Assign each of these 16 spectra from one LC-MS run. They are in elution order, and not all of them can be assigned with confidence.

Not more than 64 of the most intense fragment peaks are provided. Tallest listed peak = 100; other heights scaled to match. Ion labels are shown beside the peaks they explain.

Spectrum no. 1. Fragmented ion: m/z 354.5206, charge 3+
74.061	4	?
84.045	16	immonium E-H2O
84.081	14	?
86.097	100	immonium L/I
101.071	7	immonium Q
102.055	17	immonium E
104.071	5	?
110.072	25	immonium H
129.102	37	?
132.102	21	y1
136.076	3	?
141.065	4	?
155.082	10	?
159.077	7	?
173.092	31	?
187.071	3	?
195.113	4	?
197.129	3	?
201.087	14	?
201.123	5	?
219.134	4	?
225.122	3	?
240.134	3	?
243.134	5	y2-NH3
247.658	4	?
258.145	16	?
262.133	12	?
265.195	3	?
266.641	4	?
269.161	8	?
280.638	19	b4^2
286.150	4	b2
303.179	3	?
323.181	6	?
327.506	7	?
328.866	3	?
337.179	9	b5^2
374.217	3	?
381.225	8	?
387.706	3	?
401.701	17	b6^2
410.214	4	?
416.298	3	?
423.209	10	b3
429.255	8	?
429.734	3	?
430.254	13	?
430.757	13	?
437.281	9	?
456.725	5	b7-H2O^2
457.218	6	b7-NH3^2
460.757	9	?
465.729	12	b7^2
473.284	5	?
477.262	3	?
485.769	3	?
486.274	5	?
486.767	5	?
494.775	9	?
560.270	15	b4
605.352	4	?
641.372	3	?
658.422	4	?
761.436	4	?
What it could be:
#1 REHHIEQL: 0.95

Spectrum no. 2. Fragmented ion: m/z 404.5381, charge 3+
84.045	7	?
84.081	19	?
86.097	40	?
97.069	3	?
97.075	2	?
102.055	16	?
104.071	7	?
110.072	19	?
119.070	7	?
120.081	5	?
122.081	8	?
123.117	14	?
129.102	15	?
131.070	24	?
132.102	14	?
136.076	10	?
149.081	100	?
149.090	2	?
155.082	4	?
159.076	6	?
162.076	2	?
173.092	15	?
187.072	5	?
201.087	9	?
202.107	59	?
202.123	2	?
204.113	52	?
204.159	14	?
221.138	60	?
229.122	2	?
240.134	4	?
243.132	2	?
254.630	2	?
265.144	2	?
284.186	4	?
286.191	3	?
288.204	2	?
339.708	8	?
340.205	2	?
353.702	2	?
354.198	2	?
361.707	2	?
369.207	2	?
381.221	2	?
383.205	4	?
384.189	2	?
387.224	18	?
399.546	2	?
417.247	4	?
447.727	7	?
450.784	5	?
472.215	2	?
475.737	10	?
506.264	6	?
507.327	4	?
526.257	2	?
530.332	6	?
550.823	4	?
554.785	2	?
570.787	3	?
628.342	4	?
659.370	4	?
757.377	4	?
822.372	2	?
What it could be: unidentified

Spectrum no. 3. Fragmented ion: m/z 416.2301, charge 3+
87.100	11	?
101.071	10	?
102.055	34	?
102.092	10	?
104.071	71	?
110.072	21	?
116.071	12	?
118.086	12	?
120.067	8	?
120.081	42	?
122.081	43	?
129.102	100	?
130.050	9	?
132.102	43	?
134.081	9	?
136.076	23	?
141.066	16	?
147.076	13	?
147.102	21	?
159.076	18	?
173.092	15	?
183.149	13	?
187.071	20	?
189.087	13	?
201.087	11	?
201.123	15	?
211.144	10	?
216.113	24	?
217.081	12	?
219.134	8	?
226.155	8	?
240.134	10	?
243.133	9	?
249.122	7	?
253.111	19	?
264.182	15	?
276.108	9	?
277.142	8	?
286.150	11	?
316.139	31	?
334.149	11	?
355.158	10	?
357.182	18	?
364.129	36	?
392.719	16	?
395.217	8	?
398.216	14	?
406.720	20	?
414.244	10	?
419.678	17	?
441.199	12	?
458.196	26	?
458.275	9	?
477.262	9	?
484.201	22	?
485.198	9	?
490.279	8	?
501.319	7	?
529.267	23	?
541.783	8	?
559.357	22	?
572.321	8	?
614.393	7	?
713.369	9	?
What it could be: unknown

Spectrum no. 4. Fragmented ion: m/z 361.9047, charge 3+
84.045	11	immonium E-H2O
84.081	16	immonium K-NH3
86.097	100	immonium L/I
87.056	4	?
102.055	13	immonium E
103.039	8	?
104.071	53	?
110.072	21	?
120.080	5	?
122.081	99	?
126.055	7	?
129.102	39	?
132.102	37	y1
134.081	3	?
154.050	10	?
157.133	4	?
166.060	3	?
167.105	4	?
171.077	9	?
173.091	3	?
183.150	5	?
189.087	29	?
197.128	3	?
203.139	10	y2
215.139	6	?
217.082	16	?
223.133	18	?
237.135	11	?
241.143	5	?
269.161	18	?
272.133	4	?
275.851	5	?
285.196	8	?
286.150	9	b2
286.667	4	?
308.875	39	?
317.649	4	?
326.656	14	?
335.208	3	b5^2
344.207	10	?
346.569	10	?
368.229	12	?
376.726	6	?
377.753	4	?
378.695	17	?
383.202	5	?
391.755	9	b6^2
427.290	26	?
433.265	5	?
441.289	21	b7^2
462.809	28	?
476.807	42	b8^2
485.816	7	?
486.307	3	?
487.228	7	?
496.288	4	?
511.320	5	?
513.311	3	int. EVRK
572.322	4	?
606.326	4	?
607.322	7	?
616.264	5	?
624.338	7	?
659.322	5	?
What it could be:
#1 REVRKLVAL: 0.85

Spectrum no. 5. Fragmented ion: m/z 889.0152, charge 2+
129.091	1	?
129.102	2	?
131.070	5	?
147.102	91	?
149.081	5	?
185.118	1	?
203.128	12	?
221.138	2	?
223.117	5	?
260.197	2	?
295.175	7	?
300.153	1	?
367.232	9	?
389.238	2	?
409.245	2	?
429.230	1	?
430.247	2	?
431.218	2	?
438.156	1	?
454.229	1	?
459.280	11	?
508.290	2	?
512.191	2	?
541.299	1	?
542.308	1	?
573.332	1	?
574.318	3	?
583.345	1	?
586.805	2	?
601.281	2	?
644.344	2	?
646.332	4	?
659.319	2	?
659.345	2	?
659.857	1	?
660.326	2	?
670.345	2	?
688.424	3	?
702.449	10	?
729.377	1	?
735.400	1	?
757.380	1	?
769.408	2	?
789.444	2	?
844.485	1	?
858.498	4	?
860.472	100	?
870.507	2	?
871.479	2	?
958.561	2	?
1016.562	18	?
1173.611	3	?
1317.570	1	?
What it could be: unassigned

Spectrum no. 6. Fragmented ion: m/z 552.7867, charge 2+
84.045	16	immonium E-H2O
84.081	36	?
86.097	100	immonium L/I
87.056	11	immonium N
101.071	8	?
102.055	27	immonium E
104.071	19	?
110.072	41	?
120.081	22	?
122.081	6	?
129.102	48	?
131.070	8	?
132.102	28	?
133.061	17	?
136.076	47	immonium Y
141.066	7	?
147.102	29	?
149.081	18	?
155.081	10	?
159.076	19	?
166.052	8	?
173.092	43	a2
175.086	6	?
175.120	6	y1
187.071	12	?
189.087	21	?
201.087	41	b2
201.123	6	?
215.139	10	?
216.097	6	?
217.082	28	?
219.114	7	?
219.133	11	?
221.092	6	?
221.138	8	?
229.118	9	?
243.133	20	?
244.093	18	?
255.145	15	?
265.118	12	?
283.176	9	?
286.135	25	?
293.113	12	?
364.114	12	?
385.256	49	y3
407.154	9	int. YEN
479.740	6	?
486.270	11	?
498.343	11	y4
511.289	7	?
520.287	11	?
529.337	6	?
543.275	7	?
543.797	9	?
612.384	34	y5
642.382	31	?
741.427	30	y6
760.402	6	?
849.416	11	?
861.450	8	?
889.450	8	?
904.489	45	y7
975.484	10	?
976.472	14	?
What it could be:
#1 AEYENIPIR: 0.98

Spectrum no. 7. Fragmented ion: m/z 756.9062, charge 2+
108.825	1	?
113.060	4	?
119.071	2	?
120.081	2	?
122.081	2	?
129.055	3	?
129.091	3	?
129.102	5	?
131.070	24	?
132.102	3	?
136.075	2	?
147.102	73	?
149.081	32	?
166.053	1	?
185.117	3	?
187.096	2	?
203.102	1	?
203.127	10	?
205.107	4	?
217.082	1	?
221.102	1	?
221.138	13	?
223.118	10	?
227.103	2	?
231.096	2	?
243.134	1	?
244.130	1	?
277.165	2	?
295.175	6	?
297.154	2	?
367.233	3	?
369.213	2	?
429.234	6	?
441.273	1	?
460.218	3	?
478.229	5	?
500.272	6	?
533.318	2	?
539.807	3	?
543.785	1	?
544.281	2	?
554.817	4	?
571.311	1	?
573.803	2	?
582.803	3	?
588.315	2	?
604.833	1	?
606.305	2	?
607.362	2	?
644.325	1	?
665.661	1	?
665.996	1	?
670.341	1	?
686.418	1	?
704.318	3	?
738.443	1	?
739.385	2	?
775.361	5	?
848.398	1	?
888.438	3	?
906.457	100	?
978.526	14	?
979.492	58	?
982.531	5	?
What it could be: not identified

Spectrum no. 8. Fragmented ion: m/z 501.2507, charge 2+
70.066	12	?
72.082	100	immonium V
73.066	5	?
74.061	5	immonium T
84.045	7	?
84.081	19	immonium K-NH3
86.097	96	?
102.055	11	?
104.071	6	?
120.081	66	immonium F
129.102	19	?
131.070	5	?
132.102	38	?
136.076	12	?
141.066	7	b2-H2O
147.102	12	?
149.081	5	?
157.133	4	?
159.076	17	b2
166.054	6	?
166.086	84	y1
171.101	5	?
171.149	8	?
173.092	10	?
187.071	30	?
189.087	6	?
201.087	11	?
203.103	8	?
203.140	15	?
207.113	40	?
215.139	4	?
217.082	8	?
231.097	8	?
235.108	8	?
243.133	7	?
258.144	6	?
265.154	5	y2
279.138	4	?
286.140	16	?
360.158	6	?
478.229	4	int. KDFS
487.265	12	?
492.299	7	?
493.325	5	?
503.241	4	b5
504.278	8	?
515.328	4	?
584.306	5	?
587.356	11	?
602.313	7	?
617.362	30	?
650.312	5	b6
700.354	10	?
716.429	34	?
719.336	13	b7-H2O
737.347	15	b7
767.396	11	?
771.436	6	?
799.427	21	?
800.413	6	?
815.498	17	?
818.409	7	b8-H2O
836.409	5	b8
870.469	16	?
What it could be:
#1 SATKDFSVF: 0.50
#2 SFDKTASVF: 0.30
More than one sequence is compatible with the scan.

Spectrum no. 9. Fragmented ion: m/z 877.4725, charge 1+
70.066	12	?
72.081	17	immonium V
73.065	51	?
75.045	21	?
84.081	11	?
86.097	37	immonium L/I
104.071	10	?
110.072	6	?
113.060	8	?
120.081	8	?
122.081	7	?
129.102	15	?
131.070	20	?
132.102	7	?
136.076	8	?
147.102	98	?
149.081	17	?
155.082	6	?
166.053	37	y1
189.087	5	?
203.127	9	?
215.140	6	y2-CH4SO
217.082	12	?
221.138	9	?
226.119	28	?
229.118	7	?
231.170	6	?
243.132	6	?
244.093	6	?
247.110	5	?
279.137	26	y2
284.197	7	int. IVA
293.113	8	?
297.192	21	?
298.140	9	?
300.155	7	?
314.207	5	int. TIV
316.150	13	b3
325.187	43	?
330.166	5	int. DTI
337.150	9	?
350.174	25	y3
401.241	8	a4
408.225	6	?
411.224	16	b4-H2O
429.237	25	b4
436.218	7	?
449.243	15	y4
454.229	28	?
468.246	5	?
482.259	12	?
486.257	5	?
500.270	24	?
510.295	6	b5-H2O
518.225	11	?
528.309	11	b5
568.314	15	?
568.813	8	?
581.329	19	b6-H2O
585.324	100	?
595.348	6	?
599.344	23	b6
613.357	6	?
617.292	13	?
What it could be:
#1 VDTIVAIM[+15.9949]: 0.45
#2 LDSLVAIM[+15.9949]: 0.40
More than one sequence is compatible with the scan.

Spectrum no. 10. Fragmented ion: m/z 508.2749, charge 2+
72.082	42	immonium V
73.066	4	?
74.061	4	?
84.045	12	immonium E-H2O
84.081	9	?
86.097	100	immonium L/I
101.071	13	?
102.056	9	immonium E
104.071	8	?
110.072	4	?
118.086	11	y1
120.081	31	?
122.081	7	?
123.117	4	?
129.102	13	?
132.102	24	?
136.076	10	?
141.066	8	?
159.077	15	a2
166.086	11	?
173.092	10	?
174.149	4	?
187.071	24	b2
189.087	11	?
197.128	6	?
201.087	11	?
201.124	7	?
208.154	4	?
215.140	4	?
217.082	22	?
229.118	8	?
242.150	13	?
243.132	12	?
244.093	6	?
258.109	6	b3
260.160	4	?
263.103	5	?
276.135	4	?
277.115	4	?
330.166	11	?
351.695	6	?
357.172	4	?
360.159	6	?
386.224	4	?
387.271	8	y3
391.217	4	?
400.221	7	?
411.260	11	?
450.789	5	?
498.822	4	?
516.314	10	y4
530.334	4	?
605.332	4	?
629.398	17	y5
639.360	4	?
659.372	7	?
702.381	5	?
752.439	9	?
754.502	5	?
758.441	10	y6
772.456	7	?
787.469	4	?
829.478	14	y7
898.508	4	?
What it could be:
#1 GEAELELRV: 0.98

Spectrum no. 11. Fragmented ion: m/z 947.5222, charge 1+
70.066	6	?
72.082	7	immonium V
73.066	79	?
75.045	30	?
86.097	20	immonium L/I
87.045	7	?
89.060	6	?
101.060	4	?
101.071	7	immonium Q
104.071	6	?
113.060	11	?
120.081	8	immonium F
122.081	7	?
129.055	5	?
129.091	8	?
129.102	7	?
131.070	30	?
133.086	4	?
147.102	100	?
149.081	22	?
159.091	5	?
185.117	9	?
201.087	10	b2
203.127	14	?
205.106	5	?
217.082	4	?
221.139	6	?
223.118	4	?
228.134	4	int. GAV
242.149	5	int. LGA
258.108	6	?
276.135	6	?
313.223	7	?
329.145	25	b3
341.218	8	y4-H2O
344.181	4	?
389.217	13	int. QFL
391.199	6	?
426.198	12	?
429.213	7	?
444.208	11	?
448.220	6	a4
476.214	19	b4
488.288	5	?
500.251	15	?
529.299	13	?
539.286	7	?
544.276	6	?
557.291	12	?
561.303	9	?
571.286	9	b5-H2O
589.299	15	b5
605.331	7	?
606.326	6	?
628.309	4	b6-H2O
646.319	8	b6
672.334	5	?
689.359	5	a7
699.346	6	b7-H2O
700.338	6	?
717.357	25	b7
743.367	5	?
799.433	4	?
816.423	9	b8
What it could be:
#1 AEQFLGAVL: 0.95
Another precursor seems to contribute: SELGGIWSV (1+, m/z 947.48): 217.082 b2, 391.199 y3, 444.208 b5, 557.291 b6, 561.303 y5

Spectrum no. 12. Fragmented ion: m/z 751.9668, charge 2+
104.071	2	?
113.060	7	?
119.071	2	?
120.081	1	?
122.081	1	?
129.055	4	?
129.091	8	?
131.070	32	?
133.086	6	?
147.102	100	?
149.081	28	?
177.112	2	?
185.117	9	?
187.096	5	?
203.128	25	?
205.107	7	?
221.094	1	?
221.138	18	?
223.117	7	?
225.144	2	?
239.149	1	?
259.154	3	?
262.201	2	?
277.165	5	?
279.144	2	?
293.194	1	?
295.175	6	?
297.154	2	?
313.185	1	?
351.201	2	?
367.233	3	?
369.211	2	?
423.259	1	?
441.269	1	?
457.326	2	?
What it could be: unidentified

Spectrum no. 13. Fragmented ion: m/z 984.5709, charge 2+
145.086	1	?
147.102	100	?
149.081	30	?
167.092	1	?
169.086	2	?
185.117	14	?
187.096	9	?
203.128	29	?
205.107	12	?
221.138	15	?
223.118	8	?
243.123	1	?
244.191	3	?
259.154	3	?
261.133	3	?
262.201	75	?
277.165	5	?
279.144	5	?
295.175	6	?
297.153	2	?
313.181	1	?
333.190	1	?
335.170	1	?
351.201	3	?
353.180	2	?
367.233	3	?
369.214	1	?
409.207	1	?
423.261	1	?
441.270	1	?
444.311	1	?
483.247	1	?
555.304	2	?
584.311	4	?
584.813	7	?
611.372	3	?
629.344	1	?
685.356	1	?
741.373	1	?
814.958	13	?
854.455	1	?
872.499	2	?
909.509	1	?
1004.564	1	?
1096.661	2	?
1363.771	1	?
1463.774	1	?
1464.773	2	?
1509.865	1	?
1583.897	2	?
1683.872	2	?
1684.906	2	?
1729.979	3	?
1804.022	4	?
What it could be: no confident match

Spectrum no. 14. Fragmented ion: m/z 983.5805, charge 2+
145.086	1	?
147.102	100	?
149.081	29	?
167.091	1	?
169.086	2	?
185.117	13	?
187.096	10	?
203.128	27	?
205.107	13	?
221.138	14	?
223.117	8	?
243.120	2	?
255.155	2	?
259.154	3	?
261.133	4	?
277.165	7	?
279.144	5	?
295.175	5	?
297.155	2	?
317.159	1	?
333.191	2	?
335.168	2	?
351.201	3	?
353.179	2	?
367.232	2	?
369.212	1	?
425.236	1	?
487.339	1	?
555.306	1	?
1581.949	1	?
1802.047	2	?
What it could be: no reliable match

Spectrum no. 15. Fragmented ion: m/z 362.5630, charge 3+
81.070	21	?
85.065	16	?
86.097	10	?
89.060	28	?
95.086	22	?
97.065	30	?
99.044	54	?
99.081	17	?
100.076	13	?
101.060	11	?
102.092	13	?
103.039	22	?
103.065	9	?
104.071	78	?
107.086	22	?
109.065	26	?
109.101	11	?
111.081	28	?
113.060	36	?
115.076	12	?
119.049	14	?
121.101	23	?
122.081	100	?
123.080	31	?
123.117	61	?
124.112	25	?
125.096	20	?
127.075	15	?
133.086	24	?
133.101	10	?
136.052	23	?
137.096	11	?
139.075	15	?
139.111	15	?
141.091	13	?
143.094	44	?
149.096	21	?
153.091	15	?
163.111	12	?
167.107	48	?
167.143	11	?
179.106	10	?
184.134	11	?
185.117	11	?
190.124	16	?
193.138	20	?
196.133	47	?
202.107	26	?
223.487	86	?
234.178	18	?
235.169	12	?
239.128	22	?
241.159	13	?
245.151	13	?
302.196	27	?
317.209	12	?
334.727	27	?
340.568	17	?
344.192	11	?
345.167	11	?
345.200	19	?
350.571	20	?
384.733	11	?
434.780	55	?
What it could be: unidentified

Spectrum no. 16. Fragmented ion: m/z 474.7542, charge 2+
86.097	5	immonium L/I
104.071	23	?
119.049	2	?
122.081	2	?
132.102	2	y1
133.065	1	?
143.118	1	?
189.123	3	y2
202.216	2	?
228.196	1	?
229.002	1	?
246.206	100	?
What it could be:
#1 AEADFLLGL: 0.30

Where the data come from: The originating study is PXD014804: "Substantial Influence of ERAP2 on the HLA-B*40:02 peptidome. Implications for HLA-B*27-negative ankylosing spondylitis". Source species: Homo sapiens. Conditions of this sample: strain: HMy2.C1R transfected with HLA-B*40:02; material: B lymphoblastoid cells; extract: HLA class I-bound peptides (W6/32 immunoaffinity, acid elution). Protease treatment was omitted before the peptides were measured. Tandem mass spectra were obtained on Q Exactive by means of HCD fragmentation.